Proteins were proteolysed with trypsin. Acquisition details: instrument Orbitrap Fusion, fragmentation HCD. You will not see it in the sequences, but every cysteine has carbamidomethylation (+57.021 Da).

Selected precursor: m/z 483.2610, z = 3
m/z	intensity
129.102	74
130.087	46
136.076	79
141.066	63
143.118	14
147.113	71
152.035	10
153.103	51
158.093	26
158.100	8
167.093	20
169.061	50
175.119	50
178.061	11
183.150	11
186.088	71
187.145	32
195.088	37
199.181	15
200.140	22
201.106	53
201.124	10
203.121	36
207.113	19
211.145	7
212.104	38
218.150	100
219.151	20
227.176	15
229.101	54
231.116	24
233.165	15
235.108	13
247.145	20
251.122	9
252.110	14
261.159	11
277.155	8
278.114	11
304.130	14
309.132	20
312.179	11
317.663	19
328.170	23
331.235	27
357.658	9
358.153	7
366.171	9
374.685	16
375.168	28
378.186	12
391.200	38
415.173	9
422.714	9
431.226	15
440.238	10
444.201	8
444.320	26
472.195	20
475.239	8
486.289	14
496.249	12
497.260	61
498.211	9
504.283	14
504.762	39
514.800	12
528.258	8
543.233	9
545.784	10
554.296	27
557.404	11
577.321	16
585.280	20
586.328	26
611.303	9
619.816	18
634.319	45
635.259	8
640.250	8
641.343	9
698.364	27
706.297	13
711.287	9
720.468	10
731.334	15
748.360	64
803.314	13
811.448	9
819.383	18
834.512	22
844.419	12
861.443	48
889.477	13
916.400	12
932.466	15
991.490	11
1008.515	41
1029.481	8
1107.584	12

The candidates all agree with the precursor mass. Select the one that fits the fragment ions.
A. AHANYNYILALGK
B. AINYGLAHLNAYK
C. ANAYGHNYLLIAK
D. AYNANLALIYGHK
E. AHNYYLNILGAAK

C; ANAYGHNYLLIAK. Counting the matched b and y ions gives 1 for A, 1 for B, 10 for C, 4 for D and 2 for E.

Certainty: very strong
Fragment assignments: 218.150 is y2+, 136.076 is immonium Y, 129.102 is y1-H2O+, 147.113 is y1+, 186.088 is b2+, 169.061 is b2-NH3+, 130.087 is y1-NH3+, 391.200 is int NYL, 331.235 is y3+, 158.093 is a2+, 444.320 is y4+, 200.140 is y2-H2O+, 834.512 is y7+, 472.195 is int YGHN, 309.132 is int GHN, 486.289 is y8++, 504.283 is int NYLL, 514.800 is y9++, 557.404 is y5+, 201.124 is y2-NH3+, 720.468 is y6+, 415.173 is int HNY, 711.287 is b7-NH3+, 528.258 is int HNYL, 358.153 is int YGH
Apparently also in the isolation window: IPMVFLNHGQHR (3+), giving 175.119 is y1+, 211.145 is b2+, 312.179 is y2+, 440.238 is y3+, 497.260 is y4+, 634.319 is y5+, 748.360 is y6+, 861.443 is y7+, 1008.515 is y8+, 1107.584 is y9+